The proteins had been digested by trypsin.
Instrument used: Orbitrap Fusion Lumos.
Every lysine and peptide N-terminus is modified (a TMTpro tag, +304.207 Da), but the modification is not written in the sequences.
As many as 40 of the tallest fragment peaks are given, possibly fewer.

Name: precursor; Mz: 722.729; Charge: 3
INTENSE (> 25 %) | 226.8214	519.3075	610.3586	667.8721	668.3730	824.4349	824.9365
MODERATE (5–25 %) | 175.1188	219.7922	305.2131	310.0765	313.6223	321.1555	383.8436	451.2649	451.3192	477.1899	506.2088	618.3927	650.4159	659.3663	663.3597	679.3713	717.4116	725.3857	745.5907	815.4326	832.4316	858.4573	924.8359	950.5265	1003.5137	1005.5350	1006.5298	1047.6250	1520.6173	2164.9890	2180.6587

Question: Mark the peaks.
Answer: 175.1188 y1 +R, 451.2649 y3 +IY, 679.3713 y5 +VE, 950.5265 y8 +SAL, 610.3586 y10 2+ +RL, 667.8721 y11 2+ +D, 725.3857 y12 2+ +N(deam), 824.4349 y14 2+ +PT, 519.3075 b2 +VD, 717.4116 b4 +PT, 832.4316 b5 +N(deam), 858.4573 b13 2+, 321.1555 y2-NH3, 815.4326 y14-H2O 2+, 305.2131 tag ion, 668.3730 y11 2+ iso1, 824.9365 y14 2+ iso1

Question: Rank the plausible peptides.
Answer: VDPTN(deam)DRLSALVEIYR
Estimated confidence: confident
Runners-up: none found

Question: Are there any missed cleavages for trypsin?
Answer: The missed-cleavage count is 1, with no cut after R7.

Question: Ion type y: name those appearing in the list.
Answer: y1, y3, y5, y8, y10, y11, y12 and y14.

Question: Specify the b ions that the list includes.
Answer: b2, b4, b5 and b13.